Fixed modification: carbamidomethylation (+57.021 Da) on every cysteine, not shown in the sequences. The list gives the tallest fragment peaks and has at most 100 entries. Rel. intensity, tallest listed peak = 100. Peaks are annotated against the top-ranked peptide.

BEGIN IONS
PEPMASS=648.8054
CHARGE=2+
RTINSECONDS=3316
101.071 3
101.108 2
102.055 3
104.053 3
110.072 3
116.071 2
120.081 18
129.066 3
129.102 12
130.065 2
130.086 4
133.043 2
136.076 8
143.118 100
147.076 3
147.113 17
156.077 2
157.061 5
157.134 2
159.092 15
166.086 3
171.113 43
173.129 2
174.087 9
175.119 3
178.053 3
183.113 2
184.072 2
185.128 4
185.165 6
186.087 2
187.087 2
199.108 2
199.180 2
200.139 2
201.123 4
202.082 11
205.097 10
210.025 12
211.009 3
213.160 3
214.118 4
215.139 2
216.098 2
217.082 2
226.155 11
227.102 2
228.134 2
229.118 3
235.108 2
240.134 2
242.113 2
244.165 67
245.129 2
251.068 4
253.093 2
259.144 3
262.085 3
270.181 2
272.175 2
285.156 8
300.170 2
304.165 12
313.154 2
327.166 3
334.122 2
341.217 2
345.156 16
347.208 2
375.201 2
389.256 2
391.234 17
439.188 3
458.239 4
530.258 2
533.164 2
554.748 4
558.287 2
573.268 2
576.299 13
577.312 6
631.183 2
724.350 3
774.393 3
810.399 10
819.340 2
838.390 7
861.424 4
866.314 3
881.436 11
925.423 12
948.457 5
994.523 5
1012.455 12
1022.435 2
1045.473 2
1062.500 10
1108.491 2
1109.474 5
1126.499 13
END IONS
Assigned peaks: y1 +K (147.113), y2 +P (244.165), y3 +F (391.234), y4 +W (577.312), y5 +M(ox) (724.350), y6 +N (838.390), y7 +S (925.423), y8 +S (1012.455), y9 +N (1126.499), b2 +AV (171.113), b3 +N (285.156), b6 +SSN (573.268), y1-H2O (129.102), y1-NH3 (130.086), y2-H2O (226.155), y6-CH4SO (774.393), y7-CH4SO (861.424), y8-CH4SO (948.457), y9-CH4SO (1062.500), y9-H2O (1108.491), y9-NH3 (1109.474), y9-H2O^2 (554.748), a2 (143.118), int. NS-CO (174.087), int. NS-H2O (184.072), int. NS (202.082), int. VN (214.118), int. FP (245.129), int. NM(ox) (262.085), int. M(ox)W (334.122), K immonium (101.108), M immonium (104.053), F immonium (120.081), W immonium (159.092)
Proposed peptide: AVNSSNM(ox)WFPK
Certainty: almost certain, 99%
Formula: C58H85N15O17S
Precursor mass error: -0.5 ppm
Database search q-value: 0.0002
Stretches of unproven order: A1-V2

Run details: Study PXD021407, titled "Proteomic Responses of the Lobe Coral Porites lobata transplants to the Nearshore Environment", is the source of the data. Sampled organism(s): Porites lobata. Reciprocal transplant experiment with lobe coral colonies from a polluted nearshore site and a less polluted offshore site, testing whether the populations are locally adapted. Fragments of three colonies per population were back- or cross-transplanted for 30 days (4 origin-by-site treatments) and the coral host proteome was compared. The sample: material: coral fragment; extract: host S9 post-mitochondrial protein fraction, tryptic digest. Digested with trypsin. Instrument: Q Exactive (fragmentation by HCD).